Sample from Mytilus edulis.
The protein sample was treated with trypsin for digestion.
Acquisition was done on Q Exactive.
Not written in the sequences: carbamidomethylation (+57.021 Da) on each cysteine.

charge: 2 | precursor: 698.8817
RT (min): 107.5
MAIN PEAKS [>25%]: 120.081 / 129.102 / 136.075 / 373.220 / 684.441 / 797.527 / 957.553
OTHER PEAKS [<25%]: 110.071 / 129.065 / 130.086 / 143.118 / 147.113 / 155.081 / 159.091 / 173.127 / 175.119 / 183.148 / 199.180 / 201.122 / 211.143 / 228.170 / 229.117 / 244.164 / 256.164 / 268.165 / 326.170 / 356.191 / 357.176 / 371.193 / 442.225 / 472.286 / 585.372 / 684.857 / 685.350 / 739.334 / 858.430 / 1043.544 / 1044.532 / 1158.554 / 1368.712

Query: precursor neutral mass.
It is 1395.749 Da, since (m/z − 1.00728) × 2 gives that value.

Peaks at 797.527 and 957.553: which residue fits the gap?
A residue mass of 160.031, that of cysteine (C) with carbamidomethylation, matches the observed gap of 160.026.

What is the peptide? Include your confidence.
{"GDGPICLVLVPTR": "99%"}

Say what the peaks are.
957.55: y(8)
373.22: y(3)
684.44: y(6)
797.53: y(7)
585.37: y(5)
175.12: y(1)
472.29: y(4)
356.19: y(3)-NH3
268.17: int(GPI)

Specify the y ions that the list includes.
y1, y3, y4, y5, y6, y7 and y8.

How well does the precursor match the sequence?
The m/z should be 698.8845 in theory, so the error is -4.0 ppm.

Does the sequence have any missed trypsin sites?
Missed sites: 0.

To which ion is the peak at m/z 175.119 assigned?
m/z 175.119 is due to y(1), that is, the last residue (R), charge 1+.